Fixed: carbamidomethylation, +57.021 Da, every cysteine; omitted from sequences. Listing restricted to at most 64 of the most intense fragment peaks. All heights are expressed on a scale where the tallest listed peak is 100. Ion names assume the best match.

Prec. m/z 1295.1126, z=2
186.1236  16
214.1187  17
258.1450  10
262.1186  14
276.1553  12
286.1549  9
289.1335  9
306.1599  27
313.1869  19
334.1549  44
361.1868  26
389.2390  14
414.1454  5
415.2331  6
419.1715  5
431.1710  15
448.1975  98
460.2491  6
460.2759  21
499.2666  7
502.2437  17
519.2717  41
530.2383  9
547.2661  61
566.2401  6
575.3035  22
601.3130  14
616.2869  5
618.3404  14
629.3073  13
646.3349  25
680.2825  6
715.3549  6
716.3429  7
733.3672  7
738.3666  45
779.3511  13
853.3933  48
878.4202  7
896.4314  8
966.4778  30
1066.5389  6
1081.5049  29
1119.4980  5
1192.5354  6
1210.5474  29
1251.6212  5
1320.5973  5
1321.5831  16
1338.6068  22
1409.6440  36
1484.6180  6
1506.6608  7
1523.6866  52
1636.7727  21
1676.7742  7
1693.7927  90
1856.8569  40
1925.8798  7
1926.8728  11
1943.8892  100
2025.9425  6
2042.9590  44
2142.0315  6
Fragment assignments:
internal NV-CO: 186.1236
internal NV: 214.1187
y2-H2O: 258.1450
internal FN: 262.1186
y2: 276.1553
a2: 306.1599
internal NVV: 313.1869
b2: 334.1549
internal FNV: 361.1868
y3: 389.2390
b3-NH3: 431.1710
b3: 448.1975
y4: 460.2759
a4: 519.2717
b4-NH3: 530.2383
b4: 547.2661
y5: 575.3035
a5: 618.3404
b5-NH3: 629.3073
b5: 646.3349
b6-H2O: 715.3549
b6-NH3: 716.3429
b6: 733.3672
y6: 738.3666
y7: 853.3933
b7-H2O: 878.4202
b7: 896.4314
y8: 966.4778
b9: 1066.5389
y9: 1081.5049
y10-H2O: 1192.5354
y10: 1210.5474
b11: 1251.6212
y11-H2O: 1320.5973
y11-NH3: 1321.5831
y11: 1338.6068
y12: 1409.6440
y13-NH3: 1506.6608
y13: 1523.6866
y14: 1636.7727
y15-NH3: 1676.7742
y15: 1693.7927
y16: 1856.8569
y17-H2O: 1925.8798
y17-NH3: 1926.8728
y17: 1943.8892
y18-NH3: 2025.9425
y18: 2042.9590
y19: 2142.0315
Match: WFNVVSYGLNAQEDIDYDALEK, probability 0.99
Modifications: none | Elemental formula: C118H169N27O39 | Monoisotopic mass: 2588.2071 Da | Mass error: +1.4 ppm | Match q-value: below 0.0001 | Source protein: Serine hydroxymethyltransferase (glyA, Q0K7W0) | Taxon: Cupriavidus necator | Order not shown by the fragments: W1-F2, E21-K22

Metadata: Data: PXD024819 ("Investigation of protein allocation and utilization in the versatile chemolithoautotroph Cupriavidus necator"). The sample was taken from Cupriavidus necator H16. Recorded for this sample: strain: H16 (DSM 428); genome: GCA_000009285.2; material: whole cells; setting: chemostat steady state; medium: minimal medium, ammonium limitation (fructose carbon source); dilution rate: 0.25 per hour. Proteins were subjected to digestion with trypsin. Precursors were fragmented using HCD; instrument: Q Exactive HF.